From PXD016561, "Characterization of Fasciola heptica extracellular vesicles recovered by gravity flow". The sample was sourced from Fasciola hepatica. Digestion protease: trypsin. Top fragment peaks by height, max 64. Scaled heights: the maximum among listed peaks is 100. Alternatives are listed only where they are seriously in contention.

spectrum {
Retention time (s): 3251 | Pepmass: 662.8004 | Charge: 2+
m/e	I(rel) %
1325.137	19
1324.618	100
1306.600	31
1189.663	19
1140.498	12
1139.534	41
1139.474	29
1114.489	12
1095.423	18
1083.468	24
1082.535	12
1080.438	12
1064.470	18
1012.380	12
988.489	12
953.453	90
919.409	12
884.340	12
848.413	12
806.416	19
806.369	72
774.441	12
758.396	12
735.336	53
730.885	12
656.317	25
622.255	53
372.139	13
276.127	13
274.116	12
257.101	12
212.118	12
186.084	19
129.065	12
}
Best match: GQGEFALDTAC[+57.0215]R, probability 0.99
Explained intensity: 42%; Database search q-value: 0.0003; Protein: Aminopeptidase (D915_002209, A0A4E0RW77); Location: 226-237; Organism: Fasciola hepatica; Measured neutral mass: 1323.586 Da
Marked peaks:
  622.255 y5+
  735.336 y6+ +L
  806.369 y7+ +A
  953.453 y8+ +F
  1139.534 y10+ +GE
  186.084 b2+ +GQ
  919.409 b9+
  1064.470 y9-H2O+